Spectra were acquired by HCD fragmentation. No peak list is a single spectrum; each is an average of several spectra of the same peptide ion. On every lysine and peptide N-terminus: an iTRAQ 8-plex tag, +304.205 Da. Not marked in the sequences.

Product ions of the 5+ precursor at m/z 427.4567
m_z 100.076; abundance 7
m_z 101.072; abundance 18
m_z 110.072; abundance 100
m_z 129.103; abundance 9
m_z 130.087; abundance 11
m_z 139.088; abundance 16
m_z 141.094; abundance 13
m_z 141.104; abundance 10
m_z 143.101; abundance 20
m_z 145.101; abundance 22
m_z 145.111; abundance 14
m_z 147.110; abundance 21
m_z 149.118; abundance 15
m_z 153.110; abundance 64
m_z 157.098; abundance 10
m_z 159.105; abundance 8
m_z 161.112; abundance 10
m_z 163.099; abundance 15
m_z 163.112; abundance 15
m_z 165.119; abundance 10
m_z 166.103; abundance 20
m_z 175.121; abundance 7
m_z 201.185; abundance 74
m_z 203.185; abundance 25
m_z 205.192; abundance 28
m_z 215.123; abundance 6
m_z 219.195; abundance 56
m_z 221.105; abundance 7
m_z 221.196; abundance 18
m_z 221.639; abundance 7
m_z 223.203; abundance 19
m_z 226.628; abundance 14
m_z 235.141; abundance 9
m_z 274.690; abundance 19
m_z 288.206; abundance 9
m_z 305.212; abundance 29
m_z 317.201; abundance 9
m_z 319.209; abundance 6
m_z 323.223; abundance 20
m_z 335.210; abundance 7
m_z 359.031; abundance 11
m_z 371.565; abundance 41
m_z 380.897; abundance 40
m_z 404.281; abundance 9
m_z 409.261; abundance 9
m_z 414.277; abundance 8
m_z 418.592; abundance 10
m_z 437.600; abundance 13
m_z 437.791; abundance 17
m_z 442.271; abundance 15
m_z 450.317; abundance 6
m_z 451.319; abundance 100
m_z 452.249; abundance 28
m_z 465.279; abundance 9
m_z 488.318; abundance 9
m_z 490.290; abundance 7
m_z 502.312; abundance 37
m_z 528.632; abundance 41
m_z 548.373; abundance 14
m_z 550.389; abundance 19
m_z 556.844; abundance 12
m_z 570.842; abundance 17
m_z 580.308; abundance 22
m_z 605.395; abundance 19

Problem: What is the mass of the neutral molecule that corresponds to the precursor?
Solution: Evaluating 5 × (m/z − 1.00728) gives 2132.247 Da.

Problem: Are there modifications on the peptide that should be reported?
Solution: No, none.

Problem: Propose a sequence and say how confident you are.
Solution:
* HKEHLGTGDVK (high)

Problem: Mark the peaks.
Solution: 110.072 = immonium H | 221.639 = b1^2 | 305.212 = intact tag | 335.210 = b3^3 | 380.897 = b4^3 | 414.277 = a1 | 418.592 = b5^3 | 437.600 = b6^3 | 437.791 = b2^2 | 442.271 = b1 | 451.319 = y1 | 490.290 = b8^3 | 502.312 = b3^2 | 528.632 = b9^3 | 550.389 = y2 | 570.842 = b4^2

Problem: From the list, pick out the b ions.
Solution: b1, b2, b3, b4, b5, b6, b8 and b9.

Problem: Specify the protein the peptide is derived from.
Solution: 2-oxoglutarate dehydrogenase E1 component (sucA, P0AFG3), residues 286 to 296.